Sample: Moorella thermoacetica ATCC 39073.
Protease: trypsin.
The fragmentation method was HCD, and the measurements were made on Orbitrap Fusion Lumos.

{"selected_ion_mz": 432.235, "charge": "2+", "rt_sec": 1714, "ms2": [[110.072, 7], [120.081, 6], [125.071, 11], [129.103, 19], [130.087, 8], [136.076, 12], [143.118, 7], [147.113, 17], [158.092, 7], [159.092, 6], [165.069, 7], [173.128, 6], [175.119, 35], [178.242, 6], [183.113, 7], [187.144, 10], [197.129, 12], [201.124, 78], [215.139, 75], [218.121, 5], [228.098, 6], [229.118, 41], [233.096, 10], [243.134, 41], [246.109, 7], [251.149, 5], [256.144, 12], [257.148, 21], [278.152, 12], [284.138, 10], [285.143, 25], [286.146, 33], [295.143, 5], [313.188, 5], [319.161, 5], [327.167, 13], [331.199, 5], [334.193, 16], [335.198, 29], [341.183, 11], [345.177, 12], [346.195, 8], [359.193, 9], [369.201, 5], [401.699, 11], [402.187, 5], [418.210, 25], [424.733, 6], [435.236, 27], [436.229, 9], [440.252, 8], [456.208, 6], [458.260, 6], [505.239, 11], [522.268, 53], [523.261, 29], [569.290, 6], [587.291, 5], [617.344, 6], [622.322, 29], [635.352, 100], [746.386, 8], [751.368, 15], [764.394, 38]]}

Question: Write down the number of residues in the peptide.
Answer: Peptide length = 7 residues.

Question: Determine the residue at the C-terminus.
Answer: The residue is arginine (R).

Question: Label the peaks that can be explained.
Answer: y1 = 175.119, y3 = 435.236, y4 = 522.268, y5 = 635.352, y6 = 764.394, b2 = 229.118, y1-17 = 158.092, y3-17 = 418.210, y4-17 = 505.239, y5-18 = 617.344, y6-18 = 746.386, a2 = 201.124, internal EI-28 = 215.139, internal EI = 243.134, imm. Y = 136.076

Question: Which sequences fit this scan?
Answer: VEISPYR (99%)